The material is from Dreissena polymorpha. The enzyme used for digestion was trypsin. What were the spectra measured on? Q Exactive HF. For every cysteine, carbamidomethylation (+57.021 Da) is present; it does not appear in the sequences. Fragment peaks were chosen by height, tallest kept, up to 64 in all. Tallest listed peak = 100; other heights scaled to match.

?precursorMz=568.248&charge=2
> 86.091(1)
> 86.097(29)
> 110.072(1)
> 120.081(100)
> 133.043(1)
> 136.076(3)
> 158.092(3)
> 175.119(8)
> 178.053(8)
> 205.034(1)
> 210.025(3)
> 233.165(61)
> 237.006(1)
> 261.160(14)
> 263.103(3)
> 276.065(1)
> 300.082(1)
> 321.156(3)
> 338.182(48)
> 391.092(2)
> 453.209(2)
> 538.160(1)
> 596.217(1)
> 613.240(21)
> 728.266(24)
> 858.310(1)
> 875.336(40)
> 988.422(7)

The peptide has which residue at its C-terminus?
Residue: arginine (R).

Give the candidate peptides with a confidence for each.
1. FLFDCDYR | very high, 99%

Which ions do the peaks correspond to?
175.12 y1+, 338.18 y2+, 453.21 y3+, 613.24 y4+, 728.27 y5+, 875.34 y6+, 988.42 y7+, 261.16 b2+, 158.09 y1-NH3+, 321.16 y2-NH3+, 596.22 y4-NH3+, 858.31 y6-NH3+, 233.17 a2+, 263.10 int(FD), 276.07 int(DC), 391.09 int(DCD), 538.16 int(FDCD), 86.10 immonium L/I, 120.08 immonium F, 133.04 immonium C(cam), 136.08 immonium Y

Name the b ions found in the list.
b2.

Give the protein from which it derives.
Defensin (DPMN_141107, A0A9D4GBP8), residues 30 to 37.

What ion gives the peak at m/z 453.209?
m/z 453.209 is labelled y3+, which refers to the last 3 residues (DYR), charge 1+.